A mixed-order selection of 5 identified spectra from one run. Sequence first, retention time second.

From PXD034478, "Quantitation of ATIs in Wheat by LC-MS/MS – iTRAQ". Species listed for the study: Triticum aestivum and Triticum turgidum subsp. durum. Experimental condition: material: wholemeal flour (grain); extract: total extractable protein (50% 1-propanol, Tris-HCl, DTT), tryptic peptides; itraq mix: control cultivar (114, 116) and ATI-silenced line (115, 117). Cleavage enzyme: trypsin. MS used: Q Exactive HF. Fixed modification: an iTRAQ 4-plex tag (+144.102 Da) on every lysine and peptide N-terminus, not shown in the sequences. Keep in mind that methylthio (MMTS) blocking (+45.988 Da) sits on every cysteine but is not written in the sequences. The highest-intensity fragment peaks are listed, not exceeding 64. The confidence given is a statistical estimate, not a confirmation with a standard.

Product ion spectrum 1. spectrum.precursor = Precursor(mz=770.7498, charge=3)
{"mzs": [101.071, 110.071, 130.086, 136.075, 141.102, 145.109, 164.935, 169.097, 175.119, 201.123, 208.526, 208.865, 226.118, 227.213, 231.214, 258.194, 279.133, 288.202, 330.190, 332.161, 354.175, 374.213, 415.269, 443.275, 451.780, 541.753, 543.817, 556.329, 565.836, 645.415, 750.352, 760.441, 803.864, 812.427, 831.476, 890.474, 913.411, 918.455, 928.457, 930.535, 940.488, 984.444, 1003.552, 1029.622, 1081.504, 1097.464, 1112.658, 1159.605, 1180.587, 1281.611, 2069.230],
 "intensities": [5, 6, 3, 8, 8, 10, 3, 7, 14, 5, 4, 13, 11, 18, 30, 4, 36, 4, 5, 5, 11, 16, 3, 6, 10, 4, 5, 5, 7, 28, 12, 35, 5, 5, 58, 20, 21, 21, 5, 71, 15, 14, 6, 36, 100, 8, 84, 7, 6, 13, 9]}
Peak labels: imm. Q = 101.071, imm. Y = 136.075, internal PA-CO = 141.102, intact tag = 145.109, internal PA = 169.097, y1+ = 175.119, internal VT = 201.123, internal PAY = 332.161, y3+ = 374.213, b8++ = 565.836, b3+ = 645.415, y6+ = 750.352, b4+ = 760.441, b5+ = 831.476, y7+ = 913.411, b6+ = 930.535, y8+ = 984.444, b7+ = 1029.622, y9+ = 1081.504, b8-H2O+ = 1112.658, y10+ = 1180.587, y11+ = 1281.611
ID: KIN(+0.98)DAVVTVPAYFNDAQR, probability 98%
Elution time: 47.3 minutes

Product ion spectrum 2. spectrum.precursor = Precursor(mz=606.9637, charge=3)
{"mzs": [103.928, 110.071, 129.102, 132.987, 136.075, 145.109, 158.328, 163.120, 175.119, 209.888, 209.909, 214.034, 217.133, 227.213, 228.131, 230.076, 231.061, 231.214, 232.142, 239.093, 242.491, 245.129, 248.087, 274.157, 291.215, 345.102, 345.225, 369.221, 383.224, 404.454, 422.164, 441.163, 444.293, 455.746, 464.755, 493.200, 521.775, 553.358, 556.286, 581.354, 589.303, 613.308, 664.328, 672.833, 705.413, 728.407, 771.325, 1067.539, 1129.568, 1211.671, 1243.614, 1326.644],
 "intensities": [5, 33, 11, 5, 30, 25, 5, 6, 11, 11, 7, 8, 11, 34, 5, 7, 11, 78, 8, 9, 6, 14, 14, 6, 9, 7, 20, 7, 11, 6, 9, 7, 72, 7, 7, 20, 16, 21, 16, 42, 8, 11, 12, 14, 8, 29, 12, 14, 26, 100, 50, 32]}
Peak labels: imm. H = 110.071, imm. Y = 136.075, intact tag = 145.109, y2-H2O+ = 230.076, y2-NH3+ = 231.061, b1+ = 232.142, y2+ = 248.087, y3-NH3+ = 345.102, b2+ = 345.225, b6++ = 383.224, b3+ = 444.293, b7-H2O++ = 455.746, b7++ = 464.755, b8++ = 521.775, a4+ = 553.358, b9-H2O++ = 556.286, b4+ = 581.354, b10-H2O++ = 613.308, b11-NH3++ = 664.328, b11++ = 672.833, b9+ = 1129.568, b10+ = 1243.614, b11-H2O+ = 1326.644
ID: SIVHPSYNSNTLNND, probability 99%
Elution time: 26.0 minutes

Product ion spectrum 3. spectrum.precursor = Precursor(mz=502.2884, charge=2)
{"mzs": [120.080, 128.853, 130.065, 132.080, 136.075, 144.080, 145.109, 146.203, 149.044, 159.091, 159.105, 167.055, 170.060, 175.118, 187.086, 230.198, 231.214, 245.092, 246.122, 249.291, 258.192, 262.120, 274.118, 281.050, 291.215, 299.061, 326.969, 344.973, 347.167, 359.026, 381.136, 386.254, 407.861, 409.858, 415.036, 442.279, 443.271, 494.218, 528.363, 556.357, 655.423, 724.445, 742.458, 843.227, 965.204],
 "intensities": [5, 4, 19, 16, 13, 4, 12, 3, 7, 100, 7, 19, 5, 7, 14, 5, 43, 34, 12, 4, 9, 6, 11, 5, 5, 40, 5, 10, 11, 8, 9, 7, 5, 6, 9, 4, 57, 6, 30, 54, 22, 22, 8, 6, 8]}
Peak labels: intact tag = 145.109, imm. W = 159.091, a1+ = 230.198, internal SW-CO = 246.122, b1+ = 258.192, y2+ = 262.120, internal SW = 274.118, b2+ = 386.254, b3+ = 443.271, a4+ = 528.363, b4+ = 556.357, b5+ = 655.423, b6-H2O+ = 724.445, b6+ = 742.458
ID: LQGIVSWG, probability 98%
Elution time: 61.3 minutes

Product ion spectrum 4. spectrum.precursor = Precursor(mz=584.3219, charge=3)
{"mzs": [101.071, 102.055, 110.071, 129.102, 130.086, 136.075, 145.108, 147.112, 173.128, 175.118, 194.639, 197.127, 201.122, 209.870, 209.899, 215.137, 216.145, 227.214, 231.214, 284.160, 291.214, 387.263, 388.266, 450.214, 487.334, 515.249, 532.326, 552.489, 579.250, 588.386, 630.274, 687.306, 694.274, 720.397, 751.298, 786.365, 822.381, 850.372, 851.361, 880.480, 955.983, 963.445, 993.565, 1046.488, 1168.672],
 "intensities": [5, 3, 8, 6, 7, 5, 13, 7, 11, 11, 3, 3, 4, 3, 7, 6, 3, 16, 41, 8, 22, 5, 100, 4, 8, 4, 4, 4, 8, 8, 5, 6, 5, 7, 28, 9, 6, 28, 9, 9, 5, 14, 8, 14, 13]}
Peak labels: imm. E = 102.055, intact tag = 145.108, internal TV-CO = 173.128, y2++ = 194.639, internal VP = 197.127, internal TV = 201.122, internal LT = 215.137, b1+ = 216.145, y1+ = 291.214, y2+ = 388.266, b3+ = 450.214, y3+ = 487.334, b4+ = 579.250, y4+ = 588.386, b6-CH4SO+ = 687.306, b5+ = 694.274, b6+ = 751.298, b7+ = 850.372, b8+ = 963.445, b9-H2O+ = 1046.488
ID: ASM(+15.99)EDGVLTVTVPK, probability 99%
Elution time: 37.3 minutes

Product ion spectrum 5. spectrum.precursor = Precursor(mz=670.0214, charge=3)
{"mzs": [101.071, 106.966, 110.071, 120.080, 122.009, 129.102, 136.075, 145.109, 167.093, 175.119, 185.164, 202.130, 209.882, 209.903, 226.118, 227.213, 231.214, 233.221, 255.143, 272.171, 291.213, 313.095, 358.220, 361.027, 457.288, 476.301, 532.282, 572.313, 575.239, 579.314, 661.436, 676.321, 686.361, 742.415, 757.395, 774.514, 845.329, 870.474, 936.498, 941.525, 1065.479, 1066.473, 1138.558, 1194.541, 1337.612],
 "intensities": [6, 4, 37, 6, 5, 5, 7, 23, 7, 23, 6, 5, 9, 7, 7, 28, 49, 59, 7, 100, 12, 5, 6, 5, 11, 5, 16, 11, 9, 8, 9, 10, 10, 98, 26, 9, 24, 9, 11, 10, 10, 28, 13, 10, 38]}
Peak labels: imm. H = 110.071, intact tag = 145.109, y1+ = 175.119, b2+ = 358.220, b3+ = 457.288, y6+ = 532.282, b4+ = 572.313, b6+ = 686.361, y8+ = 742.415, b7+ = 757.395, b8+ = 870.474, y10+ = 936.498, b9+ = 941.525
ID: VNVN(+0.98)GGAIAMGHPLGATGAR, probability 99%
Elution time: 35.7 minutes